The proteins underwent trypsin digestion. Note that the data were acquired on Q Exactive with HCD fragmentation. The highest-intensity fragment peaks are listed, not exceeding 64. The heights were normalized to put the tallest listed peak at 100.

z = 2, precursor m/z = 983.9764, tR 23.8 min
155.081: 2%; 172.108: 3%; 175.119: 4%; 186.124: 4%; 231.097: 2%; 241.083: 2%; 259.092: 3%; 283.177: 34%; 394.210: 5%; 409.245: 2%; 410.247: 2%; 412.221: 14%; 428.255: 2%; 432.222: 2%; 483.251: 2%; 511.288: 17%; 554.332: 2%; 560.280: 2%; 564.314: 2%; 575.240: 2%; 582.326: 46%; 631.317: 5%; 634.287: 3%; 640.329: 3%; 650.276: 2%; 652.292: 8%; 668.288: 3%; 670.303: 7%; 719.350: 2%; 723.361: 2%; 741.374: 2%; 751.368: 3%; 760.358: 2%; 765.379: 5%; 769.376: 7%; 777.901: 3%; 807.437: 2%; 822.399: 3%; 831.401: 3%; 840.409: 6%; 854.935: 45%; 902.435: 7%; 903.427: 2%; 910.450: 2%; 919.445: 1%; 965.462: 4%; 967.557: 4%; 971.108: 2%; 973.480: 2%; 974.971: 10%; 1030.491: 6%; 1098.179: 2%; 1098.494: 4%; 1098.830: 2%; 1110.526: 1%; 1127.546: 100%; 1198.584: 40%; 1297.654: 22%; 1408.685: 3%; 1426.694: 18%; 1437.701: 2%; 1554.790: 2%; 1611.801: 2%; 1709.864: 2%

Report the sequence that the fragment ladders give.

Given a precursor m/z of 983.9764 and a charge of 2+, the neutral mass equals 1965.938 Da.

With water plus a proton (19.018) as the starting point, the y ladder from the C-terminus reads:
y1 175.119: +156.101 = R
y? 432.222: +257.103 = a gap that may be A + W, or C(+57.02) + P, or E + Q (this step gives no order)
y? 560.280: +128.058 = Q
y? 631.317: +71.037 = A
y? 760.358: +129.041 = E
y? 831.401: +71.043 = A
y? 902.435: +71.034 = A
y? 973.480: +71.045 = A
y? 1030.491: +57.011 = G
y? 1127.546: +97.055 = P
y? 1198.584: +71.038 = A
y? 1297.654: +99.070 = V
y? 1426.694: +129.040 = E
y? 1554.790: +128.096 = K
y? 1611.801: +57.011 = G
Beyond the last y ion, up to the whole peptide (MH+): 355.14 = a gap that this step does not resolve

b-ion ladder, read starting at the N-terminus, from a single proton (1.007):
b2 259.092: +258.085 = tentatively E + E
b? 670.303: +411.211 = a gap that this step does not resolve
b? 769.376: +99.073 = V
b? 840.409: +71.033 = A

Across the two ladders, b 259.092 to the complement of y 1611.801: 97.06 = P

The steps fix [258.085 Da]PGKEVAPGAAAEAQ[257.103 Da]R, where a mass stands for residues that they leave open.

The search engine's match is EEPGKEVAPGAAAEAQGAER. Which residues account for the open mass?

EE weighs 258.085, for the gap of 258.085.
GAE weighs 257.101, for the gap of 257.103.
Whole peptide: calculated 1965.939 Da, measured 1965.938.

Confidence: 99%
Ion assignments:
ion	m/z
internal-PG	155.081
y1	175.119
internal-GK	186.124
a2	231.097
b2-H2O	241.083
b2	259.092
internal-PGK	283.177
internal-EPGK	412.221
y4	432.222
internal-PGKEV	511.288
y5	560.280
internal-PGKEVA	582.326
y6	631.317
y14-H2O^2	640.329
b6-H2O	652.292
b6	670.303
a7	741.374
b7-H2O	751.368
y7	760.358
b7	769.376
y16^2	777.901
b8-H2O	822.399
y8	831.401
b8	840.409
y18^2	854.935
y9	902.435
y19-H2O^2	910.450
y19^2	919.445
y10	973.480
parent-H2O^2	974.971
y11	1030.491
y12-NH3	1110.526
y12	1127.546
y13	1198.584
y14	1297.654
y15-H2O	1408.685
y15	1426.694
y16	1554.790
y17	1611.801